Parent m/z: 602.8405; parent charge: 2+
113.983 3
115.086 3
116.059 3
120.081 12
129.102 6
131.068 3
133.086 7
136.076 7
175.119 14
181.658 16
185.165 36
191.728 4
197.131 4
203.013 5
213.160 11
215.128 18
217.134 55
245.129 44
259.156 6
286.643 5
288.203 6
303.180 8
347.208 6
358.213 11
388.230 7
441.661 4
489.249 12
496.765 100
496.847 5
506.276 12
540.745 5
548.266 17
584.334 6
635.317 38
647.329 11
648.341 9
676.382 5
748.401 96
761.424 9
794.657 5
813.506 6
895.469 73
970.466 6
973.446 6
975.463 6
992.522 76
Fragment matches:
* 175.12 = y(1) +R
* 288.20 = y(2) +L
* 506.28 = y(3) +W(diox)
* 635.32 = y(4) +E
* 748.40 = y(5) +I
* 895.47 = y(6) +F
* 992.52 = y(7) +P
* 496.77 = y(7)²⁺
* 213.16 = b(2) +LV
* 489.25 = y(3)-NH3
* 185.17 = a(2)
* 197.13 = VP internal
* 217.13 = PF-CO internal
* 245.13 = PF internal
* 358.21 = PFI internal
* 120.08 = immonium F
Peptide: LVPFIEW(diox)LR, 90%
PTMs: dioxidation on W7
Molecular formula: C59H89N13O14
Monoisotopic mass: 1203.6652 Da
Precursor error: +1.0 ppm
Explained intensity: 75%
Bond coverage: 7 of 8
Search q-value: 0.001
Observed mass: 1203.666 Da
Residues the ladder does not order: L1-V2

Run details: In terms of species, the sample is from Mycobacterium tuberculosis H37Rv. The proteins underwent trypsin digestion. Instrument used: Orbitrap Eclipse.